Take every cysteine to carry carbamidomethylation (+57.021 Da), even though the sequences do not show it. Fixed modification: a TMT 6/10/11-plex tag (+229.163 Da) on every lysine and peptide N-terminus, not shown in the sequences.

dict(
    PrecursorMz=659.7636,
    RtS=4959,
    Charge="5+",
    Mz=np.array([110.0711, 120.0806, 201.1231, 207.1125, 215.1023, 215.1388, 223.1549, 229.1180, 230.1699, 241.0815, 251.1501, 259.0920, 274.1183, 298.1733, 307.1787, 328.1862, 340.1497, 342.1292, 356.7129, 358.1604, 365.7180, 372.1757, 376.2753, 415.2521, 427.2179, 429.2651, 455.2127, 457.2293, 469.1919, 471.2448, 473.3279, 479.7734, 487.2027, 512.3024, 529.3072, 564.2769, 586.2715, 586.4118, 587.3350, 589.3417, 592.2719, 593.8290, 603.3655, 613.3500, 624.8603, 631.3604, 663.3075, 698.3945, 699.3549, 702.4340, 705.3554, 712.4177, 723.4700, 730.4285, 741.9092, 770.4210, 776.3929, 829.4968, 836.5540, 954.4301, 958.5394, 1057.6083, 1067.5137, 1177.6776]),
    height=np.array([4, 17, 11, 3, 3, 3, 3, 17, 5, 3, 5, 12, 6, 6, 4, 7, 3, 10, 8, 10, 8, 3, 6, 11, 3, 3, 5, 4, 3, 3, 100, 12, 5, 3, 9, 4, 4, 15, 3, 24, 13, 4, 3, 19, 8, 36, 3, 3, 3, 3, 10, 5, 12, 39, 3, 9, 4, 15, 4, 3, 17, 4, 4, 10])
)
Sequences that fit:
1. AAGTTVVEVEEIVDIGSFAPEDIHIPK (99%)
PTMs: only the fixed ones
Chemical formula: C143[13C]8H242N32[15N]2O47
Precursor error: +0.5 ppm
Backbone bonds with an ion: 16 of 26
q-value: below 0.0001
Protein match: Succinyl-CoA:3-ketoacid coenzyme A transferase 1, mitochondrial (Oxct1, Q9D0K2)
Position in protein: 237-263
Species: Mus musculus
Annotated peaks:
- y2, 473.3279
- b6, 730.4285
- b5, 631.3604
- y8++, 589.3417
- b5-H2O, 613.3500
- Imm-F, 120.0806
- internal VE, 229.1180
- b8, 958.5394
- y3, 586.4118
- b7, 829.4968
- internal PEDIH, 592.2719
- y4, 723.4700
- internal EE, 259.0920
- internal TV, 201.1231
- internal PEDIHI, 705.3554
- internal PED, 342.1292
- internal EVE, 358.1604
- y8, 1177.6776
- y12++, 770.4210
- y9++, 624.8603
- internal VVE, 328.1862
- y1, 376.2753
- b6-H2O, 712.4177
- internal EVEE, 487.2027
- tag ion, 230.1699
- internal PEDI, 455.2127
- internal IH, 251.1501
- Imm-H, 110.0711
- y5, 836.5540
- b9, 1057.6083
- internal VEVE, 457.2293
- internal EE-H2O, 241.0815
- a6, 702.4340
- b3, 429.2651
- b4-H2O, 512.3024
- internal EEI, 372.1757
- internal EVE-H2O, 340.1497
- y10++, 698.3945
- a5, 603.3655
- internal VEEI, 471.2448
- y11++, 741.9092
- internal VD, 215.1023
- internal IH-CO, 223.1549

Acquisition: The origin of the sample is Mus musculus. Sample conditions: strain: C57BL/6N; sex: male and female mixed in TMT set. The proteins had been digested by trypsin. Note that the data were acquired on Orbitrap Exploris 240 with HCD fragmentation.